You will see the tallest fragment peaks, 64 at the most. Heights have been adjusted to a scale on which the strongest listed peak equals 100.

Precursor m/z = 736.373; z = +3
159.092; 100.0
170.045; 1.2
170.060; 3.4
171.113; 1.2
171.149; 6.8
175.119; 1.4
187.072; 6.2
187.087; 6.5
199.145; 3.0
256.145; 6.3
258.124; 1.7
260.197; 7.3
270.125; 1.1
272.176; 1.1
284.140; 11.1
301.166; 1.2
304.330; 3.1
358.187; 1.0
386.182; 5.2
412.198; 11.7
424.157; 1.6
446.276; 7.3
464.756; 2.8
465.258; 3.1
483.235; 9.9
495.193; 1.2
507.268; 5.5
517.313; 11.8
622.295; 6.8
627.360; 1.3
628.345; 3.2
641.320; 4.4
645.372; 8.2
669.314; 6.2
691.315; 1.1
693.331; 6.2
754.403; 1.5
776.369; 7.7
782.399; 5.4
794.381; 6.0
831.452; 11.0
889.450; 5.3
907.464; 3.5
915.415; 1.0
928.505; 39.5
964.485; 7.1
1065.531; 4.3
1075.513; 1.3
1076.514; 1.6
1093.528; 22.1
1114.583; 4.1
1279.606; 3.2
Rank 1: VVNGHDATLGEWPWQAWLK
Probability correct: 99%
Modified residues: none
Chemical formula: C104H147N27O27
Cleavages seen: 14 of 18
Order not shown by the fragments: N3-H5, L18-K19
Assigned peaks:
  159.09 imm(W)
  171.11 int. LG
  171.15 a2
  187.07 int. DA
  199.15 b2
  256.15 int. WP-CO
  258.12 int. AW
  260.20 y2
  284.14 int. WP
  386.18 int. WQA
  412.20 int. PWQ
  424.16 int. NGHD
  446.28 y3
  464.76 y7²⁺
  465.26 y7²⁺+i
  483.24 int. PWQA
  507.27 b5
  517.31 y4
  622.30 b6
  628.35 y5-NH3
  645.37 y5
  669.31 int. PWQAW
  693.33 b7
  776.37 b8-H2O
  782.40 int. PWQAWL
  794.38 b8
  831.45 y6
  889.45 b9-H2O
  907.46 b9
  928.51 y7
  964.49 b10
  1065.53 a11
  1075.51 b11-H2O
  1076.51 b11-H2O+i
  1093.53 b11
  1114.58 y8
  1279.61 b12

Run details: Proteolysis was carried out with trypsin. Spectrometer: Q Exactive.